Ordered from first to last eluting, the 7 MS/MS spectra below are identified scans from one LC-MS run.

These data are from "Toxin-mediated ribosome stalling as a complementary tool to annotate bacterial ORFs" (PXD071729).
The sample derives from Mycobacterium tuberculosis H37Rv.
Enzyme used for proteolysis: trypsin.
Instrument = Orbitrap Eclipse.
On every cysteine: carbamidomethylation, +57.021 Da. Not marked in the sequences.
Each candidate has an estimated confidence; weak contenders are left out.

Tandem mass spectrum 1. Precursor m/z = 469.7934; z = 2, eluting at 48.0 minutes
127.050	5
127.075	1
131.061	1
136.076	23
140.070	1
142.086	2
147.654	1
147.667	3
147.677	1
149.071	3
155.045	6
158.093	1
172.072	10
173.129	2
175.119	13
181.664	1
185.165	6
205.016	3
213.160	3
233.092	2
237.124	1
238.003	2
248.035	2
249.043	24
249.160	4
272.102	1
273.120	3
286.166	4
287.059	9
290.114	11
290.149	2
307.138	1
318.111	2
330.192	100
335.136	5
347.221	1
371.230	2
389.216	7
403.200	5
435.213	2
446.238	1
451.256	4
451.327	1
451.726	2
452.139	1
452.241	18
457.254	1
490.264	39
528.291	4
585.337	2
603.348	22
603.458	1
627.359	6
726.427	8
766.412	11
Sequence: VLVVAQGPR [strong]
PTMs: none
Calculated mass: 937.5709 Da
Share of listed intensity explained: 10%
Protein: Acylphosphatase (acyP, P9WQC9)
Peak identities: 175.119 is y1; 457.254 is y4; 528.291 is y5; 627.359 is y6; 726.427 is y7; 213.160 is b2; 158.093 is y1-NH3; 185.165 is a2
Probably mixed in: GNYLTVDR (2+, m/z 469.24): 172.072 is b2; 290.149 is y2; 335.136 is b3; 389.216 is y3; 490.264 is y4; 603.348 is y5; 766.412 is y6

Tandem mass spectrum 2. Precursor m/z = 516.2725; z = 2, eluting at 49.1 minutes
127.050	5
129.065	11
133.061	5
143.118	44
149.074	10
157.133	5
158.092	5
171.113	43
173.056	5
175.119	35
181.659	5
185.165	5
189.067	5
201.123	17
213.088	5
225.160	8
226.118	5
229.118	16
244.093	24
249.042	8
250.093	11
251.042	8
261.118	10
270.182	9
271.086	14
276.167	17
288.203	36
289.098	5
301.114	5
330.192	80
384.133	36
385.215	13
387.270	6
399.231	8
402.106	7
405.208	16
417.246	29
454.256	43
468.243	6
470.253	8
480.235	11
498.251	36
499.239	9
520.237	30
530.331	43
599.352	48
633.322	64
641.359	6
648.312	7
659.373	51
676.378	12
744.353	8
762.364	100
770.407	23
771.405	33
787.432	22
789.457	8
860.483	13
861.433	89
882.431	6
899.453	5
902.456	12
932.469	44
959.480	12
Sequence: VAVELDETR [very strong]
PTMs: none
Calculated mass: 1030.5295 Da
Share of listed intensity explained: 38%
Protein: Putative inactive phenolphthiocerol synthesis polyketide synthase type I Pks15 (pks15, P96284)
Peak identities: 175.119 is y1; 276.167 is y2; 405.208 is y3; 520.237 is y4; 633.322 is y5; 762.364 is y6; 861.433 is y7; 932.469 is y8; 171.113 is b2; 270.182 is b3; 158.092 is y1-NH3; 744.353 is y6-H2O; 143.118 is a2
Probably mixed in: AGDQELELR (2+, m/z 515.76): 129.065 is b2; 244.093 is b3; 288.203 is y2; 417.246 is y3; 530.331 is y4; 659.373 is y5; 787.432 is y6; 902.456 is y7; 959.480 is y8

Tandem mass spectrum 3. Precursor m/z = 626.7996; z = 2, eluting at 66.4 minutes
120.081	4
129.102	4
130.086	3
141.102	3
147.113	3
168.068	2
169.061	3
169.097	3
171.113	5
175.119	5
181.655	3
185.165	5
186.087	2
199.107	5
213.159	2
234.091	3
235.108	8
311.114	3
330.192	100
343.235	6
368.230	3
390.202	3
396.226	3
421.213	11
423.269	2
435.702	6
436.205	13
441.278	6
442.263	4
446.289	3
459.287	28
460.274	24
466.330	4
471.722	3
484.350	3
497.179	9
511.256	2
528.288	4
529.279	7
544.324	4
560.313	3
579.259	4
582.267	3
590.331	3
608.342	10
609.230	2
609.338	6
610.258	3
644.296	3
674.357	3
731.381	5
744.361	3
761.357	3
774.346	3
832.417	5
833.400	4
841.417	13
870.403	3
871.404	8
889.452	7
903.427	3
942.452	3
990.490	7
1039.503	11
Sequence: DFTGTGNSLNAR [strong]
PTMs: none
Calculated mass: 1251.5844 Da
Share of listed intensity explained: 11%
Protein: Glycogen operon protein GlgX homolog (glgX, P9WQ25)
Peak identities: 175.119 is y1; 560.313 is y5; 674.357 is y6; 731.381 is y7; 832.417 is y8; 889.452 is y9; 990.490 is y10; 235.108 is a2; 120.081 is imm. F

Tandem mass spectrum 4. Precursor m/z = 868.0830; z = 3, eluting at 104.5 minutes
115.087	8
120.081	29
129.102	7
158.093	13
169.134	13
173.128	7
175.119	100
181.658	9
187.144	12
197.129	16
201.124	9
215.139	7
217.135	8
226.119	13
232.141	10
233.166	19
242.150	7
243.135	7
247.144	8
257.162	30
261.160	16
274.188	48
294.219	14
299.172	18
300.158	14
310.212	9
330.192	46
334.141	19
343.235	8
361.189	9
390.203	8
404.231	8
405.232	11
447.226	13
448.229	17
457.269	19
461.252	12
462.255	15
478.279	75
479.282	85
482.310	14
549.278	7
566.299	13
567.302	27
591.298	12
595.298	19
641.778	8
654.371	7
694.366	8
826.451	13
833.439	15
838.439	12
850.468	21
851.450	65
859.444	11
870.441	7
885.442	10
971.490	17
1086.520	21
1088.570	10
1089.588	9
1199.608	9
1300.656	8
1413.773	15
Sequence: AAVEAATVTDSDGNTIDTSEFFGKR [strong]
PTMs: none
Calculated mass: 2601.2195 Da
Share of listed intensity explained: 22%
Protein: Trigger factor (tig, P9WG55)
Peak identities: 175.119 is y1; 654.371 is y5; 870.441 is y7; 971.490 is y8; 1086.520 is y9; 1199.608 is y10; 1300.656 is y11; 242.150 is b3; 158.093 is y1-NH3; 591.298 is y10-H2O++; 115.087 is a2; 300.158 is int(AVE); 120.081 is imm. F

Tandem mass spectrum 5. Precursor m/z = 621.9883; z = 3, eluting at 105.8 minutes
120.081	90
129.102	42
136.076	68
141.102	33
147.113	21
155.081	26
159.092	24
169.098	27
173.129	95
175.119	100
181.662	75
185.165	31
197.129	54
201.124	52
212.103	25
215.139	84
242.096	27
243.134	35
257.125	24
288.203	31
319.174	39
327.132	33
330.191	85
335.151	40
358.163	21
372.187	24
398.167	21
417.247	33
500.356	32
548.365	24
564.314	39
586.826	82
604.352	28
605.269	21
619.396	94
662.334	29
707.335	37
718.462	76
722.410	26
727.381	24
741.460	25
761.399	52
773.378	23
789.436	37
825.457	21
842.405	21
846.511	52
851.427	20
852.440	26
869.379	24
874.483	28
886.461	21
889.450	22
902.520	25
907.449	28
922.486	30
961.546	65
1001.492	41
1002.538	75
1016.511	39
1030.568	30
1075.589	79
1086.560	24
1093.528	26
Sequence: TVVLDDKWTVTTADGSR [strong]
PTMs: none
Calculated mass: 1862.9374 Da
Share of listed intensity explained: 15%
Protein: Methionine aminopeptidase 1 (map-1, P9WK21)
Peak identities: 175.119 is y1; 319.174 is y3; 707.335 is y7; 907.449 is y9; 1093.528 is y10; 201.124 is b2; 173.129 is a2; 159.092 is imm. W

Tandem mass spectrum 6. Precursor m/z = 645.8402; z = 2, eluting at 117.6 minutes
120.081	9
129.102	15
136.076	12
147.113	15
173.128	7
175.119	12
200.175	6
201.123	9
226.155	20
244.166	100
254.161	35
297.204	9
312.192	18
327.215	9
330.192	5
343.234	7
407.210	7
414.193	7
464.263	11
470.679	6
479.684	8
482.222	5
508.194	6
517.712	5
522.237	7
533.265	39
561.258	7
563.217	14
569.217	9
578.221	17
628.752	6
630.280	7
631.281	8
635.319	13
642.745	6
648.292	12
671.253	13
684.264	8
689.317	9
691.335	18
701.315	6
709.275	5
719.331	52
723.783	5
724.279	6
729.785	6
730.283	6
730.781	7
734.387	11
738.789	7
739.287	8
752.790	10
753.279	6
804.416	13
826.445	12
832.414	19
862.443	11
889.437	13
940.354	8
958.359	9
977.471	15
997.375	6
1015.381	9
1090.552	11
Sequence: VTLDQVIDTMR [strong]
PTMs: none
Calculated mass: 1289.6649 Da
Share of listed intensity explained: 13%
Protein: L-serine dehydratase (sdaA, P9WGT5)
Peak identities: 175.119 is y1; 407.210 is y3; 522.237 is y4; 635.319 is y5; 734.387 is y6; 862.443 is y7; 977.471 is y8; 1090.552 is y9; 201.123 is b2; 173.128 is a2

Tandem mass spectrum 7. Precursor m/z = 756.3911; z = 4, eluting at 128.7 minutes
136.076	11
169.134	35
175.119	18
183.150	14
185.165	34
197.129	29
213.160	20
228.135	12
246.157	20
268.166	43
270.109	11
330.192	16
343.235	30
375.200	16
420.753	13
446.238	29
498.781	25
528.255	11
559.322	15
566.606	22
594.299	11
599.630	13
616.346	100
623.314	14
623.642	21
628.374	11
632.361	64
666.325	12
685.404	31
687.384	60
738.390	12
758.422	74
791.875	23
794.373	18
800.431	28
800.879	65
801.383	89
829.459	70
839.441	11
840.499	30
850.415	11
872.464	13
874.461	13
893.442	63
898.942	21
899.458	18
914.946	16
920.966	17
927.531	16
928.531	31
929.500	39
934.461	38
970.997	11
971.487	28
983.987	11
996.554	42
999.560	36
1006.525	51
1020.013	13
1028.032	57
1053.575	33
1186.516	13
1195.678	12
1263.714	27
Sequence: AGVPVFAPHPGASPESGPGDPVAVAAAGLAEAR [strong]
PTMs: none
Calculated mass: 3021.5308 Da
Share of listed intensity explained: 30%
Protein: Signal recognition particle protein (ffh, P9WGD7)
Peak identities: 175.119 is y1; 246.157 is y2; 375.200 is y3; 446.238 is y4; 559.322 is y5; 616.346 is y6; 687.384 is y7; 758.422 is y8; 829.459 is y9; 928.531 is y10; 999.560 is y11; 1195.678 is y13; 228.135 is b3; 268.166 is int(PVA); 270.109 is int(PGD)
Probably mixed in: IGHEVEEVIPLGPVDGPVTVGR (3+, m/z 757.08): 685.404 is y7; 794.373 is b7; 800.431 is y8; 893.442 is b8; 996.554 is y10; 1006.525 is b9; 1053.575 is y11; 1263.714 is y13